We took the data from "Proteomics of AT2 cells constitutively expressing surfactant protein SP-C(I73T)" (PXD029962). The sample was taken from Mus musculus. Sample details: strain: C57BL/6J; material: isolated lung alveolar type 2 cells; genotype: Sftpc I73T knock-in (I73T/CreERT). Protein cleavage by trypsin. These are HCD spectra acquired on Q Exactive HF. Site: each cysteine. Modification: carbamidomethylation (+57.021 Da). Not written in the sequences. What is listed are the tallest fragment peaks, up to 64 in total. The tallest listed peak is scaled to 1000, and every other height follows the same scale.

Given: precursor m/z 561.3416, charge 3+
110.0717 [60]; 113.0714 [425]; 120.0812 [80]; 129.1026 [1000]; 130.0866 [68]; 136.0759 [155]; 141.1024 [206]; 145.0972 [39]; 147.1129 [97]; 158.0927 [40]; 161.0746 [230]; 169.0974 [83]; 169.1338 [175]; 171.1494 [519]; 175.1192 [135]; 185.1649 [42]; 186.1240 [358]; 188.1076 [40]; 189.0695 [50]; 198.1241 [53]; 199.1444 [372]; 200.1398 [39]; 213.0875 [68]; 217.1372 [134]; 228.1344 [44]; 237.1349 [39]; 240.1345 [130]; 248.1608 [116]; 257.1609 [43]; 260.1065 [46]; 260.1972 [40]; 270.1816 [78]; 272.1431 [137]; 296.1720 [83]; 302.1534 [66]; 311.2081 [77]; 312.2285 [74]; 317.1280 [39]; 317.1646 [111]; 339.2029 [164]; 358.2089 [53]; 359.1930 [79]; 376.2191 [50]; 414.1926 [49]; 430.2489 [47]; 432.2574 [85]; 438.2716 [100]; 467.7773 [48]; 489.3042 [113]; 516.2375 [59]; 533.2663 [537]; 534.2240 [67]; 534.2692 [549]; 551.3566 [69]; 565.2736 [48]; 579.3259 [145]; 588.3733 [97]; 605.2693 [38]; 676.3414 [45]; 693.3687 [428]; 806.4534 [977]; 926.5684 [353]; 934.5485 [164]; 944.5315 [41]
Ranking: {"VVIMGAGKPAAVVLQTK": 0.99}
Monoisotopic mass: 1680.9960 Da | Precursor error: +4.1 ppm | Explained intensity: 30% | Precursor neutral mass: 1681.003 Da | Residues whose order the peaks leave open: M4-K8, P9-V12
Peak assignments:
y1-H2O+: 129.1026
y1-NH3+: 130.0866
y1+: 147.1129
a2+: 171.1494
b2+: 199.1444
y2+: 248.1608
b3+: 312.2285
y3-H2O+: 358.2089
y3-NH3+: 359.1930
y3+: 376.2191
y4+: 489.3042
y5+: 588.3733
y9+: 926.5684